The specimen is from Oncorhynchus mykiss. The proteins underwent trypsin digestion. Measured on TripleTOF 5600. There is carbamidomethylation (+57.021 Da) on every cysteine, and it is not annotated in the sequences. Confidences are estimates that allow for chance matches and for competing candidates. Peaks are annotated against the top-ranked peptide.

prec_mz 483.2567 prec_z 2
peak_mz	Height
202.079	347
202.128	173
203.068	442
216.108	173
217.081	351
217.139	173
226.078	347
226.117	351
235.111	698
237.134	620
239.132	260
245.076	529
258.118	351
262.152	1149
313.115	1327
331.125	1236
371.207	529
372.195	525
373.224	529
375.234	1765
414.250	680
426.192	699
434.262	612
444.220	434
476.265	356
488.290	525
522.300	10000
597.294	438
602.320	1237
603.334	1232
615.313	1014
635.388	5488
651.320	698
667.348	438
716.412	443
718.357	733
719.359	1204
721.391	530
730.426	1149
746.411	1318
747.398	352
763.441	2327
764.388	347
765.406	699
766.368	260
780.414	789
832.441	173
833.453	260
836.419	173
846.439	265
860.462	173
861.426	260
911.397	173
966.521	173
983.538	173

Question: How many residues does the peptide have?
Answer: Residues: 8.

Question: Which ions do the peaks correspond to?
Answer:
ion	m/z
y2	262.152
y3	375.234
y4	522.300
y5	635.388
y6	763.441
b2	203.068
b3	331.125
y6-NH3	746.411
y6-H2O²⁺	373.224
y7-NH3	833.453
b3-H2O	313.115
b4-H2O	426.192

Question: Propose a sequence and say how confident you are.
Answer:
* DSQIFISR | secure, 99%

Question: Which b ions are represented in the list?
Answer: b2 and b3.